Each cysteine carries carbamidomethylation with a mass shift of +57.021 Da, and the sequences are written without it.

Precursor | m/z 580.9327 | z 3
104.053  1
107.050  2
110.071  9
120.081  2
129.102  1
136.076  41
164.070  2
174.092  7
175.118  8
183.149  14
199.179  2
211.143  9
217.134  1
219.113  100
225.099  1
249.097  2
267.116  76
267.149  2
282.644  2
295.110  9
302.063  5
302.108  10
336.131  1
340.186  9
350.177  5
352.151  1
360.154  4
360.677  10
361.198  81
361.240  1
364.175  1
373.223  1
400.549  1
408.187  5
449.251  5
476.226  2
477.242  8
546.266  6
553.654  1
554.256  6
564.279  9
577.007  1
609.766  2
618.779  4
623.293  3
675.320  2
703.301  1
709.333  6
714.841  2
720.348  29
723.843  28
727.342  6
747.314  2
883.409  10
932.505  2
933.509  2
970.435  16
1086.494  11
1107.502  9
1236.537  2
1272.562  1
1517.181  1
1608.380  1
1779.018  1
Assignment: YMPLEHSYPFDWR
P(correct): 65%
Other candidates: YMPIEHSYPFDWR 35%
Mass alone cannot separate the I and L versions.
Precursor neutral mass: 1739.776 Da
Fragment assignments for the first candidate:
104.053  1 <immonium M>
107.050  2 <unassigned>
110.071  9 <immonium H>
120.081  2 <immonium F>
129.102  1 <unassigned>
136.076  41 <immonium Y>
164.070  2 <unassigned>
174.092  7 <unassigned>
175.118  8 <y1>
183.149  14 <int PL-28>
199.179  2 <unassigned>
211.143  9 <int PL>
217.134  1 <unassigned>
219.113  100 <unassigned>
225.099  1 <int HS>
249.097  2 <unassigned>
267.116  76 <a2>
267.149  2 <unassigned>
282.644  2 <unassigned>
295.110  9 <b2>
302.063  5 <unassigned>
302.108  10 <unassigned>
336.131  1 <unassigned>
340.186  9 <int PLE>
350.177  5 <unassigned>
352.151  1 <unassigned>
360.154  4 <int PFD>
360.677  10 <y5(2+)>
361.198  81 <y2>
361.240  1 <unassigned>
364.175  1 <a3>
373.223  1 <unassigned>
400.549  1 <unassigned>
408.187  5 <unassigned>
449.251  5 <unassigned>
476.226  2 <y3>
477.242  8 <int PLEH>
546.266  6 <unassigned>
553.654  1 <unassigned>
554.256  6 <y8(2+)>
564.279  9 <int PLEHS>
577.007  1 <unassigned>
609.766  2 <y9-18(2+)>
618.779  4 <y9(2+)>
623.293  3 <y4>
675.320  2 <y10(2+)>
703.301  1 <unassigned>
709.333  6 <unassigned>
714.841  2 <y11-18(2+)>
720.348  29 <y5>
723.843  28 <y11(2+)>
727.342  6 <int PLEHSY>
747.314  2 <unassigned>
883.409  10 <y6>
932.505  2 <unassigned>
933.509  2 <unassigned>
970.435  16 <y7>
1086.494  11 <unassigned>
1107.502  9 <y8>
1236.537  2 <y9>
1272.562  1 <unassigned>
1517.181  1 <unassigned>
1608.380  1 <unassigned>
1779.018  1 <unassigned>

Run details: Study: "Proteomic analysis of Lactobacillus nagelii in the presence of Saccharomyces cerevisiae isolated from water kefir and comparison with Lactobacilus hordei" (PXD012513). Conditions of this sample: organism: Liquorilactobacillus hordei; strain: TMW 1.1822; material: whole culture cells; treatment: none (single culture); time: 10 hour; medium: water kefir medium. Protein cleavage by trypsin. Data were collected with HCD fragmentation on Q Exactive HF.